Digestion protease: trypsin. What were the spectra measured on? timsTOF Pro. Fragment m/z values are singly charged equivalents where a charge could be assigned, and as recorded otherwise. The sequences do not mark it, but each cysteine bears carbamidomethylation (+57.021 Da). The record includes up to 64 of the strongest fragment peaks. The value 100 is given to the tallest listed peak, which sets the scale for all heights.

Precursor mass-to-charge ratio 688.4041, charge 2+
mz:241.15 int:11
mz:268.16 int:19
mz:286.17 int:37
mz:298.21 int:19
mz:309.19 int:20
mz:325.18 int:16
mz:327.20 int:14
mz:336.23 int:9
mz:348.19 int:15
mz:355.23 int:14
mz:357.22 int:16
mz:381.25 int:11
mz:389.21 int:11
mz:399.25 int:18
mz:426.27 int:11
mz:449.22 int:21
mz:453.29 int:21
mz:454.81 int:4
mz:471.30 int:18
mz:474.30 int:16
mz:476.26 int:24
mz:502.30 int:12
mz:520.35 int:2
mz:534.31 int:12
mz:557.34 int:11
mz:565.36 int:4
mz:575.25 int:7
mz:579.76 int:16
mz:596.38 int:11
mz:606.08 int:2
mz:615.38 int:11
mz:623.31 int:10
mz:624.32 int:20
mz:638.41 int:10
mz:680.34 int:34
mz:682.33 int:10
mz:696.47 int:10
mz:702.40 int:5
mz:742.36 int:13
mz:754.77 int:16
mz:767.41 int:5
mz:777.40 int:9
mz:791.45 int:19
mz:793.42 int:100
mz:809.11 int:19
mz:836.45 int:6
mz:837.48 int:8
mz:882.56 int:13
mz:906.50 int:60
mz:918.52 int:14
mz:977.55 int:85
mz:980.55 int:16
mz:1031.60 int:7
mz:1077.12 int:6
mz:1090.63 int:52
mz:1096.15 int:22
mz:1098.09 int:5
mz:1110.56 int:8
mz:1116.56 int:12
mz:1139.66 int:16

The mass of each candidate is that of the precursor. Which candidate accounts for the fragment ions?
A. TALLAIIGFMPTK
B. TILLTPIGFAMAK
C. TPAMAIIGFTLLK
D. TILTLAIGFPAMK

Selected: A, TALLAIIGFMPTK. Matched b and y ions: 9 for A, 1 for B, 0 for C and 0 for D.

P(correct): 99%
Ions assigned:
476.26 y4
680.34 y6
793.42 y7
906.50 y8
977.55 y9
1090.63 y10
286.17 b3
696.47 b7
1031.60 b10
327.20 y3-H2O
381.25 b4-H2O
565.36 b6-H2O
882.56 b9-H2O
298.21 internal-ALL
449.22 internal-IGFM